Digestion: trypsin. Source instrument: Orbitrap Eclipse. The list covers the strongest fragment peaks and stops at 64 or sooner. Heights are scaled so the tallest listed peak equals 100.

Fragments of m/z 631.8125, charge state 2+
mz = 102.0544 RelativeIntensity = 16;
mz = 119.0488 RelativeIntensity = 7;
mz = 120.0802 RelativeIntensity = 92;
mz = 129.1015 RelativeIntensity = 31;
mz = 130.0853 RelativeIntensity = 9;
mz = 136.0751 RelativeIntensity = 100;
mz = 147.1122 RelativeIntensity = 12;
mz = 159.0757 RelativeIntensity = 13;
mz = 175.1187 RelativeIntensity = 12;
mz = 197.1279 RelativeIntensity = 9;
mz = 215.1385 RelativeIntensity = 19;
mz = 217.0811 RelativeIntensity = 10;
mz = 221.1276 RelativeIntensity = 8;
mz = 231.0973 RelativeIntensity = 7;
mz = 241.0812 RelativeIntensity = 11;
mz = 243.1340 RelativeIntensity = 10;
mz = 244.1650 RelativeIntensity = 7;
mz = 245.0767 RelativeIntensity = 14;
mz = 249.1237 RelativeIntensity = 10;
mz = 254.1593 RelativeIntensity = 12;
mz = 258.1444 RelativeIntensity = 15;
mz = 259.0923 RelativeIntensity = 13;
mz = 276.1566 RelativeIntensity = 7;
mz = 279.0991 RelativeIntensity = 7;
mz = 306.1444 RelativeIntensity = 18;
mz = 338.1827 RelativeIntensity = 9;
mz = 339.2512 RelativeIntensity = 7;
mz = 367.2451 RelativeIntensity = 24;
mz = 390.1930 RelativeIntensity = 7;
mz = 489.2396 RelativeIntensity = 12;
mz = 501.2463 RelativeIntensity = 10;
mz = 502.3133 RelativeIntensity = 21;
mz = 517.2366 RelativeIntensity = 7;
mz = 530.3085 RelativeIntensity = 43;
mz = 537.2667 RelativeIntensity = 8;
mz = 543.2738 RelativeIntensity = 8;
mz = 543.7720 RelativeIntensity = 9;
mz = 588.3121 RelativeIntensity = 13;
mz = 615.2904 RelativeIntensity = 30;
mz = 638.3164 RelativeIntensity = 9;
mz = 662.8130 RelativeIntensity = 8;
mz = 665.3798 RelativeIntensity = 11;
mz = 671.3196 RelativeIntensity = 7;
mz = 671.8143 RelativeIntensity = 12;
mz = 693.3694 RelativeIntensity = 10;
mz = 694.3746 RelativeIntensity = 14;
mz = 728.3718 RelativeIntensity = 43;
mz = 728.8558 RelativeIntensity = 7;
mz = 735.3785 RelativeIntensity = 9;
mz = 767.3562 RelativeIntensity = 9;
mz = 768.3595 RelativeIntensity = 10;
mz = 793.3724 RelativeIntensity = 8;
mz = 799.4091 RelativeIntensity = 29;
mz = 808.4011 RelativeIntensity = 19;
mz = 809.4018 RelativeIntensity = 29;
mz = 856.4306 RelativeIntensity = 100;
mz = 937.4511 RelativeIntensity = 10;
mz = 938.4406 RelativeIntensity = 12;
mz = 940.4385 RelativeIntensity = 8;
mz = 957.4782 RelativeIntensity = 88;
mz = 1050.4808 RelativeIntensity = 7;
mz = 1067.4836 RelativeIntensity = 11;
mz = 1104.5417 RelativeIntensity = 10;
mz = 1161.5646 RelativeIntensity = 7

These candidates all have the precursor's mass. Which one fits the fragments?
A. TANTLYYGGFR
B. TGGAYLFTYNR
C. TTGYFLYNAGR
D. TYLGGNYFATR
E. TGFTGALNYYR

E

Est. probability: 0.99
Matched peaks:
120.0802,immonium F
136.0751,immonium Y
159.0757,b2
175.1187,y1
221.1276,internal FT-28
249.1237,internal FT
306.1444,b3
338.1827,y2
501.2463,y3
517.2366,b6-18
543.7720,y9-18^2+
615.2904,y4
728.3718,y5
799.4091,y6
856.4306,y7
957.4782,y8
1104.5417,y9
1161.5646,y10
Probable co-eluting peptide: RPIYYDEEIEESTKETFNEK [z=4] - y1 147.1122, b2 254.1593, y2 276.1566, b3 367.2451, b4 530.3085, y4 537.2667, y5 638.3164, b5 693.3694, y6 767.3562, b6 808.4011